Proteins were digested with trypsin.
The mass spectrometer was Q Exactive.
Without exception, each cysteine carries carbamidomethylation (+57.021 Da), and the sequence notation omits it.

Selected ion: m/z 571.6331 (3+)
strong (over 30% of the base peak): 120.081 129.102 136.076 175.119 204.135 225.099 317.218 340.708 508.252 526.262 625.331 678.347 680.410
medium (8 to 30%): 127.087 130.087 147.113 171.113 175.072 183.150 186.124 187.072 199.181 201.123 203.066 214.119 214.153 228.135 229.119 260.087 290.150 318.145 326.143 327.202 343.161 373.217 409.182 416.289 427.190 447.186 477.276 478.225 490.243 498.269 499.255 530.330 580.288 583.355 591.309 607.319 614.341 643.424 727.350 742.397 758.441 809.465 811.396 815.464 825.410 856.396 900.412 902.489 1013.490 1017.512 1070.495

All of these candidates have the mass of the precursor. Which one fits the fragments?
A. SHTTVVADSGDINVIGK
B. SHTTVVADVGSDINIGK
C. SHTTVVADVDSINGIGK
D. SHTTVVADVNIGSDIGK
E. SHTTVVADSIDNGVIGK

A, that is, SHTTVVADSGDINVIGK. Matched b and y fragment ions: 16 for A, 11 for B, 11 for C, 11 for D and 13 for E.

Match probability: 99%
Fragment annotation:
* 129.102 = y1-H2O
* 130.087 = y1-NH3
* 147.113 = y1
* 171.113 = internal VA
* 175.072 = internal DS-CO
* 186.124 = y2-H2O
* 187.072 = internal AD
* 201.123 = internal TV
* 203.066 = internal DS
* 204.135 = y2
* 214.119 = internal NV
* 225.099 = b2
* 228.135 = internal IN
* 229.119 = internal DI
* 260.087 = internal DSG
* 317.218 = y3
* 326.143 = b3
* 327.202 = internal INV
* 343.161 = internal DIN
* 409.182 = b4-H2O
* 416.289 = y4
* 427.190 = b4
* 478.225 = b10^2
* 498.269 = a5
* 508.252 = b5-H2O
* 526.262 = b5
* 530.330 = y5
* 607.319 = b6-H2O
* 625.331 = b6
* 758.441 = y7
* 811.396 = b8
* 815.464 = y8
* 902.489 = y9
* 1017.512 = y10